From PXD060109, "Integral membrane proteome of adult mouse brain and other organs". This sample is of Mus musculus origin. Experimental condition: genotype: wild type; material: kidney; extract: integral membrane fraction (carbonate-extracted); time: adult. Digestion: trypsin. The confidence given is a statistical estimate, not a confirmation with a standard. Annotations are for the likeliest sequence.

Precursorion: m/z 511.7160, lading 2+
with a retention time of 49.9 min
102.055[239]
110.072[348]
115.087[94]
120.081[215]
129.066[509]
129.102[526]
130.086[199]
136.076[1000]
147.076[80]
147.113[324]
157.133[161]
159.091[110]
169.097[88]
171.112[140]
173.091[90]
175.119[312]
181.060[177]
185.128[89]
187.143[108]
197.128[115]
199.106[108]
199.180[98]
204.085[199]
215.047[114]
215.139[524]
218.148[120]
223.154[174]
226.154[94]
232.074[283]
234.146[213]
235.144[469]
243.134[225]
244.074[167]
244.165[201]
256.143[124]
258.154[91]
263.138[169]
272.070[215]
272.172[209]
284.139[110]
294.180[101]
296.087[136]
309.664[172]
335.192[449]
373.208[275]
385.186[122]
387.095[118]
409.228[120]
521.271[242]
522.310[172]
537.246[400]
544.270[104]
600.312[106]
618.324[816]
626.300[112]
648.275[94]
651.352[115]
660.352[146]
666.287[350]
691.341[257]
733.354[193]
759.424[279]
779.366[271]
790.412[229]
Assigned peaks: 147.113 y1, 234.146 y2, 335.192 y3, 521.271 y4, 618.324 y5, 309.664 y5^2+, 733.354 y6, 129.102 y1-H2O, 130.086 y1-NH3, 600.312 y5-H2O, 272.070 b2-H2O, 387.095 b3-H2O, 102.055 a1, 385.186 int PWT, 159.091 imm. W
Candidate: EC(cam)DPWTSK
Match probability: 99%
Mods: carbamidomethylation on C2 | Calculated monoisotopic mass: 1021.4175 Da | Explained intensity: 28% | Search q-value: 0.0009 | Protein match: Sodium-coupled monocarboxylate transporter 1 (Slc5a8, Q8BYF6) | Observed mass: 1021.417 Da | Order not fixed by the main ion series: E1-C2